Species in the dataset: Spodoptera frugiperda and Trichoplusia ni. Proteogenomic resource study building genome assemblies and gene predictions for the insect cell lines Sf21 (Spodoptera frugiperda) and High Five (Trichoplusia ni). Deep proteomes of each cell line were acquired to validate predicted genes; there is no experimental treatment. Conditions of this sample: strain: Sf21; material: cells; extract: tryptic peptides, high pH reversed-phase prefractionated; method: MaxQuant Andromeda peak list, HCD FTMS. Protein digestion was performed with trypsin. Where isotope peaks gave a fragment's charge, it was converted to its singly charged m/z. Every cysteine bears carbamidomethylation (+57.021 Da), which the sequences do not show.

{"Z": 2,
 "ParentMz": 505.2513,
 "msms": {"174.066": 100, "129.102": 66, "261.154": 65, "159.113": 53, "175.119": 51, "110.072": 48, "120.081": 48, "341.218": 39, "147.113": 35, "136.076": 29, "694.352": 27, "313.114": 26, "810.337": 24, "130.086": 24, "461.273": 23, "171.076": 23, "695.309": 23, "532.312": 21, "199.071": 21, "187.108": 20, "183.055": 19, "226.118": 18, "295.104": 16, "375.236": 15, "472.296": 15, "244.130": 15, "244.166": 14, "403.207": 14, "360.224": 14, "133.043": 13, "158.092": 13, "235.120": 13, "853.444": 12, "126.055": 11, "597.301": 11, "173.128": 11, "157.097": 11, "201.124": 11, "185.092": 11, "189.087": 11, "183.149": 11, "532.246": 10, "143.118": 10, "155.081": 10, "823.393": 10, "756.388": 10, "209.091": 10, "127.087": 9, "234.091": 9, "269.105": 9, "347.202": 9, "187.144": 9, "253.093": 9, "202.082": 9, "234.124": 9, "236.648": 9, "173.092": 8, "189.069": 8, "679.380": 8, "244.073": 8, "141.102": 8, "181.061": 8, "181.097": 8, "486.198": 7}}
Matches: {"ESNFATVNK": "near certain, 99%"}
Molecular formula: C43H68N12O16; Explained intensity: 30%; Bonds covered: 6 of 8; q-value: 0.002; Neutral mass: 1008.488 Da
Ion assignments: y1-H2O 129.102, y2 261.154, imm. F 120.081, y1 147.113, b3-H2O 313.114, y1-NH3 130.086, y4 461.273, y5 532.312, b2-H2O 199.071, y2-NH3 244.130, y3 360.224, a2 189.087, y6 679.380